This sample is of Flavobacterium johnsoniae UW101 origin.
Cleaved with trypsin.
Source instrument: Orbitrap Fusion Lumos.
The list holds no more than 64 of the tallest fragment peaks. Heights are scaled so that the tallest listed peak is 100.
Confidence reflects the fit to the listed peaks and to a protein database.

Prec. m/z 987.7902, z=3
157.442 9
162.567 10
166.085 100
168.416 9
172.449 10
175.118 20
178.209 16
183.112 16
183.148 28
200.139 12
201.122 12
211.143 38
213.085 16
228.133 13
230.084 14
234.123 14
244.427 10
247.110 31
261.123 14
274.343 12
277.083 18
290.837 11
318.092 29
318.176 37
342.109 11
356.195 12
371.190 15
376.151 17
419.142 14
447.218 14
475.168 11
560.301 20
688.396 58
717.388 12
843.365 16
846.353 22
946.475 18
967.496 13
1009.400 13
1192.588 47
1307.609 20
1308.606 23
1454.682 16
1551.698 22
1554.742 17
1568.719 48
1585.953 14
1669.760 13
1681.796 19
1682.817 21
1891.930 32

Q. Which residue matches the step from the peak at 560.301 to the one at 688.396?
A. A residue mass of 128.095, that of lysine (K), matches the observed gap of 128.095.

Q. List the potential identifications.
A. VM[+15.9949]ETSDDIYPIINFDNFQDKIEE[+14.0157]R
Certainty: 85%
Close rivals: VM[+15.9949]ETSDDIYPIINFDNFQDKIE[+14.0157]ER (prob. 5%)

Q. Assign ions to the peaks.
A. y5 688.396 | y12 1568.719 | y9 1192.588 | y2 318.176 | y15 1891.930 | b2 247.110 | internal SDD 318.092 | y10 M+1 1308.606 | y12-NH3 1551.698 | y10 1307.609 | y4 560.301 | y1 175.118 | y13 1681.796 | y15++ 946.475 | b3 376.151 | b2-CH4SO 183.112 | b8-CH4SO 843.365 | y11 1454.682 | y3 447.218 | internal TSDD 419.142